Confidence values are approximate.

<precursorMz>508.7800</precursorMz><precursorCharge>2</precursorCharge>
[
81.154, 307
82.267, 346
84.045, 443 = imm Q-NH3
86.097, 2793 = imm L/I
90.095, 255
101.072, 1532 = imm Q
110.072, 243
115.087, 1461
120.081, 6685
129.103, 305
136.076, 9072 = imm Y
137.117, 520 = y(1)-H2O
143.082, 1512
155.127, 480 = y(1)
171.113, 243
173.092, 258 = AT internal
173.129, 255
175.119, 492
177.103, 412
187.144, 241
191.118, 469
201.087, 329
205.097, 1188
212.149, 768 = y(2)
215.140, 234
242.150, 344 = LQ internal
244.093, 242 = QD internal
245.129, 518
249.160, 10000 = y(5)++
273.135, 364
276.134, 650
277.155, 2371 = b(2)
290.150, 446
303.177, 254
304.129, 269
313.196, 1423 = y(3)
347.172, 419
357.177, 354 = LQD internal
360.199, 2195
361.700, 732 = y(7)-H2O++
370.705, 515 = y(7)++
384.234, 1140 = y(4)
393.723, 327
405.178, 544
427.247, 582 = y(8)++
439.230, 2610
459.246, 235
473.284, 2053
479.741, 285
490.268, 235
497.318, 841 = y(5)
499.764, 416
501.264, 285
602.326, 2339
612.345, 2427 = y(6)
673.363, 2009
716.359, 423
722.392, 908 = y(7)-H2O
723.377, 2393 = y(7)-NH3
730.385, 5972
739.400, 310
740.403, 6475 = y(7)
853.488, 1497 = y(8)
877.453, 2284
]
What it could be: {"YLQDLATGK(+8.01)": "confident"}
Mods: a heavy SILAC label on K9
Formula: C39[13C]6H73N9[15N]2O15
Calculated mass: 1015.5430 Da
Precursor error: +2.4 ppm
Share of listed intensity explained: 54%
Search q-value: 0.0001
Organism: Drosophila melanogaster
Observed mass: 1015.545 Da
Residues the ladder does not order: none

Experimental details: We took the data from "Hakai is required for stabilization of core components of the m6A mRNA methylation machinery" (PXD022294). Derived from Drosophila melanogaster. The study asks how the E3 ubiquitin ligase Hakai contributes to the m6A mRNA methyltransferase complex in Drosophila S2R+ cells. Proteome analyses compared Hakai-depleted cells with lacZ dsRNA control cells using SILAC forward and reverse label swaps, and label-free proteomes were acquired for control knockdowns. Conditions of this sample: strain: S2R+; material: cells; silac mix: Hakai knockdown (heavy) vs lacZ control knockdown (light), forward. Protease: trypsin. Fragmentation by HCD; spectra measured on Q Exactive Plus.